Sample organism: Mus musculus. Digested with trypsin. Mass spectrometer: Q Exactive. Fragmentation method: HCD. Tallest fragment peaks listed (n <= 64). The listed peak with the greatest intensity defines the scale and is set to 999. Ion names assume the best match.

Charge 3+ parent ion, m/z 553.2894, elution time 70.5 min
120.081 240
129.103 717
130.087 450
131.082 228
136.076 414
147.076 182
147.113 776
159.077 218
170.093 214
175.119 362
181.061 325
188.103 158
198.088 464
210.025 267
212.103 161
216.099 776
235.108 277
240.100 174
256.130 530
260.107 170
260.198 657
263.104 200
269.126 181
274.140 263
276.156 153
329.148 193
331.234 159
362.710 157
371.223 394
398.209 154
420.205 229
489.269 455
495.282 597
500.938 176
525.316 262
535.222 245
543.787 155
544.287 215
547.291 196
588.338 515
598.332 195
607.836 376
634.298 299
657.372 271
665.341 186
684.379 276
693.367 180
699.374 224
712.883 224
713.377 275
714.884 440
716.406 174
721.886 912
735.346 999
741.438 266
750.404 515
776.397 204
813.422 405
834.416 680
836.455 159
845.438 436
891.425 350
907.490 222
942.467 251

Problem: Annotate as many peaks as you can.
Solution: 147.113 [y1]; 260.198 [y2]; 489.269 [y4]; 588.338 [y5]; 845.438 [y7]; 665.341 [y11++]; 721.886 [y12++]; 216.099 [b2]; 684.379 [b6]; 813.422 [b7]; 942.467 [b8]; 129.103 [y1-H2O]; 130.087 [y1-NH3]; 699.374 [y6-NH3]; 712.883 [y12-H2O++]; 713.377 [y12-NH3++]; 198.088 [b2-H2O]; 398.209 [b7-H2O++]; 188.103 [a2]; 547.291 [precursor-H2O+++]; 329.148 [QAE internal]

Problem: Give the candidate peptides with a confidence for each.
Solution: SQLRQAEEQVNDLK (0.99)

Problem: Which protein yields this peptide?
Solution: Nucleoprotein TPR (Tpr, F6ZDS4), residues 1013 to 1026.

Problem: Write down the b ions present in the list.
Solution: b2, b6, b7 and b8.

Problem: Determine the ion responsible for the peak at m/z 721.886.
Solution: m/z 721.886 is identified as y12++, representing the last 12 residues (LRQAEEQVNDLK), charge 2+.

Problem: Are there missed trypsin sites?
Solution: Missed cleavages: 1; C-terminal to R4.